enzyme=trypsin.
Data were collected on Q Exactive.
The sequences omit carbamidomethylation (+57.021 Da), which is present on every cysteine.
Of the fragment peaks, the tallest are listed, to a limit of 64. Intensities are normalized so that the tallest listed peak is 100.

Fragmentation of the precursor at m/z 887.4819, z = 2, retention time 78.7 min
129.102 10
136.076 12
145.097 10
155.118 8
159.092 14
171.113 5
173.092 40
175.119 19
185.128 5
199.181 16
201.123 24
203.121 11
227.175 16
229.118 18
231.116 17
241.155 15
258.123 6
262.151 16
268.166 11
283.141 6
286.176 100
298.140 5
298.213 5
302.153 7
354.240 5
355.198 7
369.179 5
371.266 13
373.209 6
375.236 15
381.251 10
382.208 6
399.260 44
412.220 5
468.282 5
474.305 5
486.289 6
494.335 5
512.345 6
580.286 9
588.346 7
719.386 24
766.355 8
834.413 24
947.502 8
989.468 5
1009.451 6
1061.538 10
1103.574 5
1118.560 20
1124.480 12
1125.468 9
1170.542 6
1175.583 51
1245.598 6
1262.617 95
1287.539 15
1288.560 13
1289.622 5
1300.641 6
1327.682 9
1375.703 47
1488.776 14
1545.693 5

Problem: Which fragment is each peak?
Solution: 286.176 is b3, 1262.617 is y12, 1175.583 is y11, 1375.703 is y13, 399.260 is b4, 173.092 is b2, 201.123 is internal LS, 834.413 is y7, 719.386 is y6, 1118.560 is y10, 175.119 is y1, 229.118 is internal ID, 199.181 is internal II-CO, 262.151 is y2, 227.175 is internal II, 375.236 is y3, 1488.776 is y14, 371.266 is a4, 268.166 is b3-H2O, 1061.538 is y9, 381.251 is b4-H2O, 145.097 is a2, 947.502 is y8, 588.346 is y5, 1245.598 is y12-NH3, 512.345 is b5, 494.335 is b5-H2O, 185.128 is internal AI, 474.305 is y4, 298.213 is internal AII

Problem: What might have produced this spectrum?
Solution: TAIILSGGNIDMNVISR [confident, 99%]
Probably mixed in: VMAWYDNEWGFSNR [z=2] - 231.116 is b2, 302.153 is b3, 580.286 is y5, 1009.451 is y8, 1124.480 is y9, 1287.539 is y10